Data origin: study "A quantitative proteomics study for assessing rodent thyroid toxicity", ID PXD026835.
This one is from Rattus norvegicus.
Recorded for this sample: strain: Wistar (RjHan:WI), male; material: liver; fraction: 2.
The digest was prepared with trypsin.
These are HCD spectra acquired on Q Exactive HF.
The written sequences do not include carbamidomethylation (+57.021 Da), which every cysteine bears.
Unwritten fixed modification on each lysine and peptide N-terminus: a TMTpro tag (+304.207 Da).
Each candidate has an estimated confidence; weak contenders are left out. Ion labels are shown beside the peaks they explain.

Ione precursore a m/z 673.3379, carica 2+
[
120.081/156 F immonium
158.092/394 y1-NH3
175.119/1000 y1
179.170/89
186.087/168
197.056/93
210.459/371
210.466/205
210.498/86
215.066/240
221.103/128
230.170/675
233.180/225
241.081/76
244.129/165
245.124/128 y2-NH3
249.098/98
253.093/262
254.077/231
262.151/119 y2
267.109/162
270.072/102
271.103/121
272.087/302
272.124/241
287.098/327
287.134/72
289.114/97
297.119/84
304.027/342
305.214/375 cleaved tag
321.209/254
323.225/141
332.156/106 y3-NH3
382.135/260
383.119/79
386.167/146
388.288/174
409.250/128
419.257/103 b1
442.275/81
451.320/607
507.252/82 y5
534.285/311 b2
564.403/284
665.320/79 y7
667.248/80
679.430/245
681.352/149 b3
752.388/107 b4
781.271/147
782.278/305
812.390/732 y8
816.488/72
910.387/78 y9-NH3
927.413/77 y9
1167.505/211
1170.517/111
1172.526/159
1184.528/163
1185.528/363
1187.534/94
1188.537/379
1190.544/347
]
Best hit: NDFASGTSSR, 0.99
Modifications: only the fixed ones
Monoisotopic mass: 1344.6594 Da
Error: +1.3 ppm
Observed mass: 1344.661 Da
Order not shown by the fragments: G6-S8